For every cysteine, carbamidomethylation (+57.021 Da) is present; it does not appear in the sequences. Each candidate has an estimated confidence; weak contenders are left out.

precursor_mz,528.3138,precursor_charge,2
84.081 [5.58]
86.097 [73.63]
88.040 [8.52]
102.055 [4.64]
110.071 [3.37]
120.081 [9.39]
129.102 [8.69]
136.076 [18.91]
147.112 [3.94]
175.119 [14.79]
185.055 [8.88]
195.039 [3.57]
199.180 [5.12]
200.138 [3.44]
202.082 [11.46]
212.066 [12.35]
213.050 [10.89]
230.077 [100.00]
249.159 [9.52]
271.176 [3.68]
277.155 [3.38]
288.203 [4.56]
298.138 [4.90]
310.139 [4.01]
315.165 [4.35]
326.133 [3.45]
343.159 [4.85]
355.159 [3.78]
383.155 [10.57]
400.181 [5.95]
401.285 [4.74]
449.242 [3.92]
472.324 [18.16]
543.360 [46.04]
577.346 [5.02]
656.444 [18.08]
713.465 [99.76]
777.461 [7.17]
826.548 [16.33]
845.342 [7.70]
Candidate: DNIGLAALLR, 99%
Elemental formula: C46H82N14O14 | Calculated monoisotopic mass: 1054.6135 Da | Precursor error: -0.4 ppm | Intensity explained: 79% | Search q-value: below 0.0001 | Neutral mass: 1054.613 Da | Order taken from the database: D1-N2
Fragment assignments: 86.097 = L/I immonium | 88.040 = a1 | 175.119 = y1 | 202.082 = a2 | 212.066 = b2-18 | 213.050 = b2-17 | 230.077 = b2 | 271.176 = y2-17 | 288.203 = y2 | 315.165 = a3 | 326.133 = b3-17 | 343.159 = b3 | 383.155 = b4-17 | 400.181 = b4 | 401.285 = y3 | 472.324 = y4 | 543.360 = y5 | 656.444 = y6 | 713.465 = y7 | 826.548 = y8

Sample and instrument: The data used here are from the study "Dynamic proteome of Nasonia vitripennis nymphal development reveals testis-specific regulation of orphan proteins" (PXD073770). Sample species: Nasonia vitripennis. The protein sample was treated with trypsin for digestion. MS/MS acquired on Q Exactive HF.